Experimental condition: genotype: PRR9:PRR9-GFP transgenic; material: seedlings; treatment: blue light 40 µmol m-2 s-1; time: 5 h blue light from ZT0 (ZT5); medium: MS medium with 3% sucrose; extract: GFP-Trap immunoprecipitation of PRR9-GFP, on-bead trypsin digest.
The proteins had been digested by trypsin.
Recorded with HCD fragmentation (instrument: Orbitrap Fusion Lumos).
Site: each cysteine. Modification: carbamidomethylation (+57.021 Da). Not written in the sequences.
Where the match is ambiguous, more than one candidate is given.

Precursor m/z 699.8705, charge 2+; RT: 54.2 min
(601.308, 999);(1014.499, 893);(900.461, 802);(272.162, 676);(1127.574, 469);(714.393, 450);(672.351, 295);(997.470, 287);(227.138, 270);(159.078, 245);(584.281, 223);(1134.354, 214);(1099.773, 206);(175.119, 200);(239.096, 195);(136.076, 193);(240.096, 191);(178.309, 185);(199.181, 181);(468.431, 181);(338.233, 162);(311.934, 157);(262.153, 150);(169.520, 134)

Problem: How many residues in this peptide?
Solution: The peptide has 13 residues.

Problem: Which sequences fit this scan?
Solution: SAILNGELPQNSR
Confidence: 0.99

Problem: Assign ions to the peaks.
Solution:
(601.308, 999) y(5);(1014.499, 893) y(9);(900.461, 802) y(8);(272.162, 676) b(3);(1127.574, 469) y(10);(714.393, 450) y(6);(672.351, 295) ?;(997.470, 287) y(9)-NH3;(227.138, 270) ?;(159.078, 245) b(2);(584.281, 223) y(5)-NH3;(1134.354, 214) ?;(1099.773, 206) ?;(175.119, 200) y(1);(239.096, 195) ?;(136.076, 193) ?;(240.096, 191) ?;(178.309, 185) ?;(199.181, 181) ?;(468.431, 181) ?;(338.233, 162) ?;(311.934, 157) ?;(262.153, 150) y(2);(169.520, 134) ?

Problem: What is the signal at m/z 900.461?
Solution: The peak at m/z 900.461 comes from y(8), that is, the last 8 residues (GELPQNSR), charge 1+.